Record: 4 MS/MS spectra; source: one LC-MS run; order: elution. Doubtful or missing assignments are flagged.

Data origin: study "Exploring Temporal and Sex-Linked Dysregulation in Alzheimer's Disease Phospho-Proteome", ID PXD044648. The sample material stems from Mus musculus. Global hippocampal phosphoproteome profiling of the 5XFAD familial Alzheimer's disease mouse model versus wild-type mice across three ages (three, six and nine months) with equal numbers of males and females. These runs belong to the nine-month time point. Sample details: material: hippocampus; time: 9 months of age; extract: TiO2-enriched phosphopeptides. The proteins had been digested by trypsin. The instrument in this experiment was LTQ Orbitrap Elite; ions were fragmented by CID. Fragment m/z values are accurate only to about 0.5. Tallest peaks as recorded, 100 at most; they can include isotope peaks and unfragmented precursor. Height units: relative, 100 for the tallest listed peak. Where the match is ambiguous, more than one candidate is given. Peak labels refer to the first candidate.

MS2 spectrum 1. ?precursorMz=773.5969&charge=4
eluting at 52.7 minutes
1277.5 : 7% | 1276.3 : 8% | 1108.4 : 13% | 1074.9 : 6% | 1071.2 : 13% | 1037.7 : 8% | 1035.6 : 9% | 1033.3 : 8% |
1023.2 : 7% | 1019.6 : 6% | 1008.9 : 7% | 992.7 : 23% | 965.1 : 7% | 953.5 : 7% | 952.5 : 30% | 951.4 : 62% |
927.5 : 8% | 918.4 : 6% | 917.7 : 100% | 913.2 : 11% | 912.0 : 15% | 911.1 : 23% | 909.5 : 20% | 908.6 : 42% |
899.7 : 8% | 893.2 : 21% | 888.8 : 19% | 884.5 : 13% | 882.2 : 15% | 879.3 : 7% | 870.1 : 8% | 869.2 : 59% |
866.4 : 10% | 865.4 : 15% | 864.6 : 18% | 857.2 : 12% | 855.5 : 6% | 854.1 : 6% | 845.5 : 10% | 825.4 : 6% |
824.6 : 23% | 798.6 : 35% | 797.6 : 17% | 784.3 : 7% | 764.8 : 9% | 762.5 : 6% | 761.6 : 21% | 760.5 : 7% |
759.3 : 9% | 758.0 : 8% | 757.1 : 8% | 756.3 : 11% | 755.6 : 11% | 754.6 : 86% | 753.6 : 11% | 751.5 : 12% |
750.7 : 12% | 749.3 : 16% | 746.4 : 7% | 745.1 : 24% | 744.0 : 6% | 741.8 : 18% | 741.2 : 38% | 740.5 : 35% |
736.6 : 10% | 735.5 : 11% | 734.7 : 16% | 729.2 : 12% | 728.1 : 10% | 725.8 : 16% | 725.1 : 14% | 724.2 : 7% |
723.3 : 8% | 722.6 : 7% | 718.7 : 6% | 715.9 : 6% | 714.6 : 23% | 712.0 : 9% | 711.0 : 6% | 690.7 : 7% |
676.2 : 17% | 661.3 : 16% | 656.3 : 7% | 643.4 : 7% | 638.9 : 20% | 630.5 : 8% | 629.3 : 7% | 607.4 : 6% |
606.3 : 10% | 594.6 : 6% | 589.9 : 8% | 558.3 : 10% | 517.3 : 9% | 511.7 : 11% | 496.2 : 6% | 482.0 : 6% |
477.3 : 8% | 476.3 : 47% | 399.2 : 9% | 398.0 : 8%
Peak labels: y6 at 558.3; y9 +PAA at 797.6; y11^2 +PG at 476.3; y18^2 at 824.6; y20^2 +PA at 908.6; y22^2 +PA at 992.7; b5 at 496.2; b7 +EE at 754.6; b20^2 at 1035.6; b7-H3PO4 at 656.3; prec-H3PO4^4 at 749.3; b7 isotope at 755.6
Ranked matches:
1. S[Phospho]EGAAEEQPEPAPAPEQEAAAPGPAAGGEAPK (prob. 90%)
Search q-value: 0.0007

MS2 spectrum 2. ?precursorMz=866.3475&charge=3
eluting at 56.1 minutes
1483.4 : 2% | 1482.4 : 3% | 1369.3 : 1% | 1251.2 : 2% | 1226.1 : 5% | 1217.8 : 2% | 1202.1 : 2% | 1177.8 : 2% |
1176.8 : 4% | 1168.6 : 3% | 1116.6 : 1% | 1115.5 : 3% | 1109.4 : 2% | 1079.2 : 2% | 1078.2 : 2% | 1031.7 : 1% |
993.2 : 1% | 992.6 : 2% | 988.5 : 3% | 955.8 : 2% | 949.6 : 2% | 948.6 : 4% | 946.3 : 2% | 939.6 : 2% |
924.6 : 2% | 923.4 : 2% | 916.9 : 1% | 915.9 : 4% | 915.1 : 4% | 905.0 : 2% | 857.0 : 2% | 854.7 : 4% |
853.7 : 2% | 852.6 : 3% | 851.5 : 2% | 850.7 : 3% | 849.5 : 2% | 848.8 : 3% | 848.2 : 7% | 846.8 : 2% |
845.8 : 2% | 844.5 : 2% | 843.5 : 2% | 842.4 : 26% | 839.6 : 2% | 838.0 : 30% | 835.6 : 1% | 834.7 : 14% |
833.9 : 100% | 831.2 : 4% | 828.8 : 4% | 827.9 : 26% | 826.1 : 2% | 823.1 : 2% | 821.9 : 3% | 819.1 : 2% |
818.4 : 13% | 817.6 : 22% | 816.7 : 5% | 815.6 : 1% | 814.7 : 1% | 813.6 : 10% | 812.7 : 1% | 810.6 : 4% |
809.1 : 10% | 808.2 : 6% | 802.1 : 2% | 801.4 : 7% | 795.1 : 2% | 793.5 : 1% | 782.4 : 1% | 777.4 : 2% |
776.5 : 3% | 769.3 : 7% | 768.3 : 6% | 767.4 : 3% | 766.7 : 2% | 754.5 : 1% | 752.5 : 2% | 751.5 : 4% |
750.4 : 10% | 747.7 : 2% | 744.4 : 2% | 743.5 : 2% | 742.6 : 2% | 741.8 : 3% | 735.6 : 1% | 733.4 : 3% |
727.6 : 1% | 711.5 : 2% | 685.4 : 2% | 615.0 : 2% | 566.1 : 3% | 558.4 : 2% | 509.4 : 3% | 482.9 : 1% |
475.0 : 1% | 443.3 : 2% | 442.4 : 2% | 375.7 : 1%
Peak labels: y7 at 750.4; y9 +PT at 948.6; y10 +S[Phospho] at 1115.5; y14^2 at 801.4; b11^2 at 685.4; b12 +I at 1482.4; b12^2 at 741.8; b21^2 at 1226.1; y10-H3PO4^2 at 509.4; y11-H3PO4^2 at 566.1; b7-NH3 at 842.4; b13-H3PO4^2 at 776.5; prec-H3PO4^3 at 833.9; y7 isotope at 751.5; b7-NH3 isotope at 843.5; y9 isotope at 949.6; y10 isotope at 1116.6; b12 isotope at 1483.4
Ranked matches:
1. S[Phospho]NSQC[Carbamidomethyl]DSHDEEIS[Phospho]PTPPNPVVK (prob. 65%)
2. SNS[Phospho]QC[Carbamidomethyl]DSHDEEIS[Phospho]PTPPNPVVK (prob. 30%)
3. SNSQC[Carbamidomethyl]DS[Phospho]HDEEIS[Phospho]PTPPNPVVK (prob. 5%)
The fragments leave the site open.

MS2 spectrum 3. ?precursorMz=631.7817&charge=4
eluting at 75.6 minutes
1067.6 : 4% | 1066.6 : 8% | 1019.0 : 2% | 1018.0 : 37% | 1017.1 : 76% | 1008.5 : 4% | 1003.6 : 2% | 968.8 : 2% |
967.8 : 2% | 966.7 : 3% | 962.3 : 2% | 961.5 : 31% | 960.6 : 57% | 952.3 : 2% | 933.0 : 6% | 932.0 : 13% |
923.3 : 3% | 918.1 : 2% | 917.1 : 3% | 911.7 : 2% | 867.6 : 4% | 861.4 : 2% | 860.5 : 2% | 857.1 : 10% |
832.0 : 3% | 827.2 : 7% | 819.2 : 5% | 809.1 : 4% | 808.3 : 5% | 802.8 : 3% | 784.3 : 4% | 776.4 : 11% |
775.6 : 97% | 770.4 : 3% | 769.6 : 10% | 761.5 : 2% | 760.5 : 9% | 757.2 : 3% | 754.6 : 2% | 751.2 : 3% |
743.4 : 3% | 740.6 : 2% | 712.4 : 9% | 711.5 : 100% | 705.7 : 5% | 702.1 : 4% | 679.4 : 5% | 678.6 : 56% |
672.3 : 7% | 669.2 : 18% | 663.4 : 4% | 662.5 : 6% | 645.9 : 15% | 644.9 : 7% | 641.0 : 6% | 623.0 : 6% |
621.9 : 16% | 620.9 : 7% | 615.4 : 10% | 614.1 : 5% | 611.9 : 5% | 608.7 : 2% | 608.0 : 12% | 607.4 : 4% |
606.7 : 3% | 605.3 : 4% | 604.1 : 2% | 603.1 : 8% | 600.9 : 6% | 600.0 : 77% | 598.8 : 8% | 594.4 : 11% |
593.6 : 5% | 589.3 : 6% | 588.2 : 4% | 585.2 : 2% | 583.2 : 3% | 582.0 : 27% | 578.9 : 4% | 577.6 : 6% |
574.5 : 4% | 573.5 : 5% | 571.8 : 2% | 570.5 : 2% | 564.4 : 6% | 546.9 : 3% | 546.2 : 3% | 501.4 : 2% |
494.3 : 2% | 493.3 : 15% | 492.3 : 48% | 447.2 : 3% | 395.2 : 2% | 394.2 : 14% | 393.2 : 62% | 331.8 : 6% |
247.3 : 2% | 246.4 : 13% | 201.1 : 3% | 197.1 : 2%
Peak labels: y2 +AR at 246.4; y3 +F at 393.2; y4 +V at 492.3; y5 +L at 605.3; y6 +G at 662.5; b11^2 at 669.2; b15^2 at 932.0; b15^3 at 621.9; b16^2 +G at 960.6; b17^2 +L at 1017.1; b18^2 +V at 1066.6; b18^3 at 711.5; y9-H3PO4 at 1003.6; b17-H3PO4^3 at 645.9; b17^3 or b18-H3PO4^3 at 678.6; y3 isotope at 394.2; y4 isotope at 493.3
Ranked matches:
1. S[Phospho]LPELDRDKSDSET[Phospho]EGLVFAR (prob. 45%)
2. SLPELDRDKS[Phospho]DSET[Phospho]EGLVFAR (prob. 25%)
3. S[Phospho]LPELDRDKSDS[Phospho]ETEGLVFAR (prob. 10%)
4. SLPELDRDKSDS[Phospho]ET[Phospho]EGLVFAR (prob. 5%)
The fragments leave the site open.

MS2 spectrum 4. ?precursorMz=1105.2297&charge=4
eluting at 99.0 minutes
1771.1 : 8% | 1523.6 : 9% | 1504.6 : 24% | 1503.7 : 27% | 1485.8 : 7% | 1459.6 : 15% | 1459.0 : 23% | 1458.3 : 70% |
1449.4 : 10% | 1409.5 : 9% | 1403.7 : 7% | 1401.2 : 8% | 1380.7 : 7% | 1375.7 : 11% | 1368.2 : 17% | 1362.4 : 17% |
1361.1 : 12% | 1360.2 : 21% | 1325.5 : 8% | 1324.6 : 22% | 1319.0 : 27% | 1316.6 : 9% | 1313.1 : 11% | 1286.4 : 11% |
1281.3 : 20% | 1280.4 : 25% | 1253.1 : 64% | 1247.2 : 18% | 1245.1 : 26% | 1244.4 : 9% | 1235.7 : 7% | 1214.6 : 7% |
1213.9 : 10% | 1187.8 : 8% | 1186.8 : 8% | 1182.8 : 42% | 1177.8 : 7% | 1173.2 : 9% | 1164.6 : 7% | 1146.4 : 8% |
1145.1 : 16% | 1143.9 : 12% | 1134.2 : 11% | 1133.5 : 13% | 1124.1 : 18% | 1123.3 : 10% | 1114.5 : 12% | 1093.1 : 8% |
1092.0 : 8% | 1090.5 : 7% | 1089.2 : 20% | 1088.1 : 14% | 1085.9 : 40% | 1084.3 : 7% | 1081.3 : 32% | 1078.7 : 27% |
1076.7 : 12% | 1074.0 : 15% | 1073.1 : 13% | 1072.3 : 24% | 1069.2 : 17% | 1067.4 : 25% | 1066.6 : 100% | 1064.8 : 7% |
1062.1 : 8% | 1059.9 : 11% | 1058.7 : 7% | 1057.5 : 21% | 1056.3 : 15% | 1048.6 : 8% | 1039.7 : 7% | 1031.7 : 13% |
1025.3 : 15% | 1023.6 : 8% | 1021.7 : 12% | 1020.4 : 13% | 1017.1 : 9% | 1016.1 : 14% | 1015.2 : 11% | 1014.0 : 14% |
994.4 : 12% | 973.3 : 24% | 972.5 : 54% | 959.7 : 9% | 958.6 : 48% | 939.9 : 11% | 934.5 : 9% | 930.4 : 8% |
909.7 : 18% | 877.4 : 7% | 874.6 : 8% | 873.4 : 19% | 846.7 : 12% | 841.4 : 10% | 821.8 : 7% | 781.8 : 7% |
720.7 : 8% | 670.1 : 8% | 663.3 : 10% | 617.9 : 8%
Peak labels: y8 at 994.4; y11 +EQE at 1380.7; y16^2 at 958.6; y18^2 +SE at 1066.6; y23^2 at 1324.6; y24^2 +A at 1360.2; y26^2 +PV at 1458.3; y26^3 at 972.5; y29^3 +PLE at 1085.9; y32^3 +FSG at 1182.8; b6 at 663.3; b8 +PL at 873.4; b9 +F at 1020.4; b11 +SG at 1164.6; b14 +PLE at 1503.7; b17 +PVA at 1771.1; y9-H3PO4 at 1025.3; y11-H2O at 1362.4; y22-H2O^2 at 1235.7; b14-H2O at 1485.8; b21-H2O^2 at 1078.7; b27-H2O^2 at 1403.7; y25^2 or y26-H3PO4^2 at 1409.5; b8 isotope at 874.6; b14 isotope at 1504.6
Ranked matches:
1. TSEFPTPLFSGPLEPVAC[Carbamidomethyl]GSVISEGS[Phospho]PLTEQEESS[Phospho]PSHDR (prob. 60%)
2. TSEFPTPLFSGPLEPVAC[Carbamidomethyl]GSVISEGS[Phospho]PLTEQEES[Phospho]SPSHDR (prob. 15%)
3. TSEFPTPLFSGPLEPVAC[Carbamidomethyl]GSVISEGS[Phospho]PLTEQEESSPS[Phospho]HDR (prob. 15%)
The fragments leave the site open.